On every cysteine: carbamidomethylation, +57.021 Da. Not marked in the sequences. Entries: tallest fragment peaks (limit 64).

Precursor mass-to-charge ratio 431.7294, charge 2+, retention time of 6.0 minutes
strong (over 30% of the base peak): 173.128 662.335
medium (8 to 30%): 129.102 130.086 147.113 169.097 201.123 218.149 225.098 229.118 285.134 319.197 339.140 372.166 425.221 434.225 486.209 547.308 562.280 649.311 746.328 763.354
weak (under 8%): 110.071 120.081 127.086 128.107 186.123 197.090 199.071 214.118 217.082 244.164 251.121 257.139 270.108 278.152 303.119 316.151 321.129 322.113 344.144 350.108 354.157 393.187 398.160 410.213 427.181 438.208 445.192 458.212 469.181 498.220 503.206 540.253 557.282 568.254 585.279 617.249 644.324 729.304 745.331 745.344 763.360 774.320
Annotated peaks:
ion	m/z
y1	147.11
y2	218.15
y3	319.20
y4	434.23
y5	547.31
y6	662.34
b2	201.12
b3	316.15
y1-H2O	129.10
y1-NH3	130.09
y6-H2O	644.32
a2	173.13
internal DT-H2O	199.07
internal DT	217.08
internal LD	229.12
internal DID	344.14
internal DIDT	445.19
Top hit: SLDIDTAK [high]
PTMs: none; Precursor error: -0.1 ppm; Share of listed intensity explained: 49%; Measured neutral mass: 861.444 Da; Residues the ladder does not order: S1-L2

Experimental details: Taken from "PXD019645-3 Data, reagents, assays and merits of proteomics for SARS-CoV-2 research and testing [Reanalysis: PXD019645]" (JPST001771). Sample conditions: material: cells. The proteins had been digested by trypsin. MS used: Orbitrap Fusion Lumos.